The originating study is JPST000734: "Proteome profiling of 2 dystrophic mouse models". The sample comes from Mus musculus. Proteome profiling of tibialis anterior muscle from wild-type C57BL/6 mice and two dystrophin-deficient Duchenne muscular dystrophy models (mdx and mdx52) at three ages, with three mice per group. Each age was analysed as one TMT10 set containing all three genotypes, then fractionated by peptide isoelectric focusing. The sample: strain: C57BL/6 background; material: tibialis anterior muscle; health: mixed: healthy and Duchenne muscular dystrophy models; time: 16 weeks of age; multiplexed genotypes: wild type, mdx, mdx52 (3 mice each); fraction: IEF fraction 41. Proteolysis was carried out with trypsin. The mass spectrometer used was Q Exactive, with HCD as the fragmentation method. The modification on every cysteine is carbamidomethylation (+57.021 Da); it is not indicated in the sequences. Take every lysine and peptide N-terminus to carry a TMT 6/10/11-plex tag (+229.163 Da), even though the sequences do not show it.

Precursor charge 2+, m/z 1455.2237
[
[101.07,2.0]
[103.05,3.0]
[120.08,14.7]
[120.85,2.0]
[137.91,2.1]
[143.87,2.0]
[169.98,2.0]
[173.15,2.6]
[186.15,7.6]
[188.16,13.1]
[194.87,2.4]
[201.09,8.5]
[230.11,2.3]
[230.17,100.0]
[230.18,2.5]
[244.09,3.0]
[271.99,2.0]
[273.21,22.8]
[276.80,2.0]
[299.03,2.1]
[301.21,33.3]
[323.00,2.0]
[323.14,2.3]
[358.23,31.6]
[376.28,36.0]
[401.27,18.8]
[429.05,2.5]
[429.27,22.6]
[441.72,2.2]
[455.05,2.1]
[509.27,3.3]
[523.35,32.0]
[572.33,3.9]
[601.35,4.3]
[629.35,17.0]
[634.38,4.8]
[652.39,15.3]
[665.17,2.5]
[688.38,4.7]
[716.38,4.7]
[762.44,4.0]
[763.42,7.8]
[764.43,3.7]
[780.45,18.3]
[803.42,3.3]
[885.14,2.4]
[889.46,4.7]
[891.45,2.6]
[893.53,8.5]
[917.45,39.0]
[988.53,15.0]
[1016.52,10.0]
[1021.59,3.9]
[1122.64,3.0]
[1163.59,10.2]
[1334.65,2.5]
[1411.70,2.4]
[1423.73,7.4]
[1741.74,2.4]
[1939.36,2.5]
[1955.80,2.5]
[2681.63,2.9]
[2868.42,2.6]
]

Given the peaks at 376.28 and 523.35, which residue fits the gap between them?
That is a gap of 147.07, so it matches phenylalanine (F) (residue mass 147.07).

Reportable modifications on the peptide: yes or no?
Yes, the peptide is modified: methylation on E4 and oxidation on M12.

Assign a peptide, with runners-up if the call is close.
AGAE[Methyl]GSSNVFSM[Oxidation]FDQTQIQEFK, probability 0.90

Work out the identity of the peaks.
376.28 -> y1; 523.35 -> y2; 652.39 -> y3; 780.45 -> y4; 893.53 -> y5; 1021.59 -> y6; 1122.64 -> y7; 301.21 -> b1; 358.23 -> b2; 429.27 -> b3; 572.33 -> b4; 629.35 -> b5; 716.38 -> b6; 803.42 -> b7; 917.45 -> b8; 1016.52 -> b9; 1163.59 -> b10; 634.38 -> y3-H2O; 762.44 -> y4-H2O; 763.42 -> y4-NH3; 273.21 -> a1; 401.27 -> a3; 601.35 -> a5; 688.38 -> a6; 889.46 -> a8; 988.53 -> a9; 201.09 -> internal E[Methyl]G; 230.11 -> internal QT; 244.09 -> internal DQ; 101.07 -> imm. Q; 120.08 -> imm. F; 230.17 -> tag ion

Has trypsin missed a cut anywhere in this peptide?
None were missed.

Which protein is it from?
Myosin regulatory light chain 11 (Myl11, P97457), residues 10 to 31.

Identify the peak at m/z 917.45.
It is b8 at m/z 917.45: the first 8 residues (AGAEGSSN), charge 1+.